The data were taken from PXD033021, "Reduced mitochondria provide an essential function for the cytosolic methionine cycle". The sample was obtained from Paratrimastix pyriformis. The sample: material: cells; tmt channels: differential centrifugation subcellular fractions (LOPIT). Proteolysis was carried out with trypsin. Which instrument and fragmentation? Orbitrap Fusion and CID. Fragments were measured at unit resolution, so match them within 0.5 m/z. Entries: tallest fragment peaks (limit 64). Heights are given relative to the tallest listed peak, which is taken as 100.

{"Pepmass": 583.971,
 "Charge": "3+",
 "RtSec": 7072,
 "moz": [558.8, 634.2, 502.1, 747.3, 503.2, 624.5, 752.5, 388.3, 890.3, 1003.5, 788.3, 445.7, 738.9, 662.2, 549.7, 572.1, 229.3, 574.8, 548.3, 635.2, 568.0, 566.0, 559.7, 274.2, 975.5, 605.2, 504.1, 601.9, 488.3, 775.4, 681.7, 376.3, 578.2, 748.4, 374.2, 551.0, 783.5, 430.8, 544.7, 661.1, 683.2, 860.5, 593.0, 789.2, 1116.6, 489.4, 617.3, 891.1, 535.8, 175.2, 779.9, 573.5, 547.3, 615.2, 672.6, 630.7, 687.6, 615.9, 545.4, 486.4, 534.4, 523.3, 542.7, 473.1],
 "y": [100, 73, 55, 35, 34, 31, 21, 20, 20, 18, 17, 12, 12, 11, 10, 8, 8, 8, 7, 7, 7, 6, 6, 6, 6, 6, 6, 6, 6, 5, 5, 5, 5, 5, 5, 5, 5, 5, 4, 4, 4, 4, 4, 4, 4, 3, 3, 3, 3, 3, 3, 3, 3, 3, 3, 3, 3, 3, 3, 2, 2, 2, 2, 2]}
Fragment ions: 274.2 [y2] | 388.3 [y3 or b8++] | 445.7 [b9++] | 488.3 [y8++] | 502.1 [b10++] | 534.4 [b5] | 544.7 [y9++] | 549.7 [b11-H2O++] | 558.8 [b11++] | 573.5 [y10++] | 605.2 [b6] | 624.5 [b12++] | 634.2 [y5] | 635.2 [y5 iso1] | 662.2 [b7] | 738.9 [b14++] | 747.3 [y6] | 748.4 [y6 iso1] | 775.4 [b8] | 788.3 [b15++] | 860.5 [y7] | 890.3 [b9] | 891.1 [b9 iso1] | 975.5 [y8] | 1003.5 [b10] | 1116.6 [b11]
Candidates:
1. HIPDAAGLDLLMDNVR | near certain
Modifications: none
Calculated monoisotopic mass: 1748.8880 Da
Intensity explained: 69%
Bond coverage: 10 of 15
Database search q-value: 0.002
Order not fixed by the main ion series: H1-A5, D13-N14